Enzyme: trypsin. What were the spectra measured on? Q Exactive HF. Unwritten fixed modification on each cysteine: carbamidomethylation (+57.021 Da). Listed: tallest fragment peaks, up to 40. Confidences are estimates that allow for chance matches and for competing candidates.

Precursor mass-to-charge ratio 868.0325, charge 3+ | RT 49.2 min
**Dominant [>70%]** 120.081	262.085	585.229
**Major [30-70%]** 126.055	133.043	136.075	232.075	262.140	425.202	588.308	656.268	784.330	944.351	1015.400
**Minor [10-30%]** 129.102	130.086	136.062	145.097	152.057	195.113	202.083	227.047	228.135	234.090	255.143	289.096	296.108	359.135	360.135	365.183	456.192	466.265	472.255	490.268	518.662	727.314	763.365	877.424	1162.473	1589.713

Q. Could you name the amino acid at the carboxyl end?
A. K = lysine.

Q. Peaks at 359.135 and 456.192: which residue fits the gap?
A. The observed gap, 97.057, agrees with the residue mass of proline (P), 97.053.

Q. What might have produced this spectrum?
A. TCPPPPTCLNSNTFACGAACYDK [0.99]

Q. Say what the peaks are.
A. imm(F) (120.081) | y1-H2O (129.102) | y1-NH3 (130.086) | imm(C(cam)) (133.043) | imm(Y) (136.075) | int PP (195.113) | int NS (202.083) | int LN (228.135) | int AC (232.075) | a2 (234.090) | b2 (262.085) | y2 (262.140) | int ACG (289.096) | b3 (359.135) | int ACGA (360.135) | y3 (425.202) | b4 (456.192) | int PPPPT (490.268) | y4 (585.229) | y5 (656.268) | y6 (727.314) | y7 (784.330) | y8 (944.351) | y9 (1015.400) | y10 (1162.473)

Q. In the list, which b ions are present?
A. b2, b3 and b4.

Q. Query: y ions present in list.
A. y2, y3, y4, y5, y6, y7, y8, y9 and y10.